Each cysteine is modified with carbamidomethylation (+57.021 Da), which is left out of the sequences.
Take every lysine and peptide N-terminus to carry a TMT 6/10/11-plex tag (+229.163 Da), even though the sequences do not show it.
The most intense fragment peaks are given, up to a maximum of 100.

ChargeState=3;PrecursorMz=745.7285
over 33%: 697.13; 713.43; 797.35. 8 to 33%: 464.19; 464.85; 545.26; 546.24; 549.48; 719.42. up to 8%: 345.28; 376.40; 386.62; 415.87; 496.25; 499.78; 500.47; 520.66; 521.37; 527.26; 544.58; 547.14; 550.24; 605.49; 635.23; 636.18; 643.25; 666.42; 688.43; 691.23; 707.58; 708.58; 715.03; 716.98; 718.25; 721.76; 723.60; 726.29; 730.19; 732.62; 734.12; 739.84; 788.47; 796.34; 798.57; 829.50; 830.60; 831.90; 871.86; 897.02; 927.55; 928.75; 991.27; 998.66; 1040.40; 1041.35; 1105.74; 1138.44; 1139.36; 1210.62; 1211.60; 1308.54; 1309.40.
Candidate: DMS[Phospho]PPEGDVAPPKK
Confidence: 0.99
Modified residues: phosphorylation on S3; Calculated mass: 2234.1627 Da; Mass error: +0.5 ppm; Protein match: Capping protein inhibiting regulator of actin like (Cracdl, E9Q3M9); Species: Mus musculus; Precursor neutral mass: 2234.164 Da; Order taken from the database: M2-S3, P4-D8, V9-A10, P12-K14
Explained peaks:
345.28 b1
464.19 y4^2+
545.26 b3-98
546.24 b3-98 M+1
549.48 y6^2+
713.43 parent-98^3+
797.35 y11^2+
830.60 y3
927.55 y4
1040.40 b8-98
1041.35 b8-98 M+1
1138.44 b8
1308.54 b10
1309.40 b10 M+1

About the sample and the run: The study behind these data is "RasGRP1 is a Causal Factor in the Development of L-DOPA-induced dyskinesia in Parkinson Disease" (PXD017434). Biological source: Mus musculus. Recorded for this sample: material: striatum; treatment: L-DOPA; extract: phosphopeptide enrichment (Fe-NTA). Proteins were digested with trypsin. MS/MS on Orbitrap Fusion, fragmentation by CID. Fragments were measured at unit resolution, so match them within 0.5 m/z.